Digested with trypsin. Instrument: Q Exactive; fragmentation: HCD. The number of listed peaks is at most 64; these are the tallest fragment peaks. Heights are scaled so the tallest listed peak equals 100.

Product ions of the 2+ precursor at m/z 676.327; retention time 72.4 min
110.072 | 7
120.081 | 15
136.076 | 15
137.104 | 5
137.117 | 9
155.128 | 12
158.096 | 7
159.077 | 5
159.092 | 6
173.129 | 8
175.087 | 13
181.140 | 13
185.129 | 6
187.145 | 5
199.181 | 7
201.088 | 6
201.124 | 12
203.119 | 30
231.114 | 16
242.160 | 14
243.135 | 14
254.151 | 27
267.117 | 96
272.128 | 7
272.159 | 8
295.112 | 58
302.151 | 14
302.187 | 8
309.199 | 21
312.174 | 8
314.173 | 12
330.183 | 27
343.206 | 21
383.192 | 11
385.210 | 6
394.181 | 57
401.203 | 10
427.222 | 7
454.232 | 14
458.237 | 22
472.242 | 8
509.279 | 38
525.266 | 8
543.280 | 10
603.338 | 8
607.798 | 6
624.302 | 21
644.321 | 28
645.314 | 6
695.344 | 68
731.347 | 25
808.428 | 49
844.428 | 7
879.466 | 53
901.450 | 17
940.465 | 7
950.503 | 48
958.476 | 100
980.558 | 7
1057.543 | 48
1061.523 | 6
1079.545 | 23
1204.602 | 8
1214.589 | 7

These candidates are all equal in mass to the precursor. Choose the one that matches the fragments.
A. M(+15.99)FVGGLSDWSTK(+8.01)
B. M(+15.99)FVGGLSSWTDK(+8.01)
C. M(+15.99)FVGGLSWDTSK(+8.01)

Answer C: M(+15.99)FVGGLSWDTSK(+8.01).

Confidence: 99%
Explained peaks: 120.081 imm. F; 137.117 y1-H2O+; 155.128 y1+; 159.092 imm. W; 173.129 internal-LS-CO; 201.124 internal-LS; 231.114 b2-CH4SO+; 242.160 y2+; 267.117 a2+; 295.112 b2+; 330.183 b3-CH4SO+; 343.206 y3+; 394.181 b3+; 458.237 y4+; 644.321 y5+; 731.347 y6+; 844.428 y7+; 901.450 y8+; 940.465 y9-H2O+; 958.476 y9+; 1057.543 y10+; 1204.602 y11+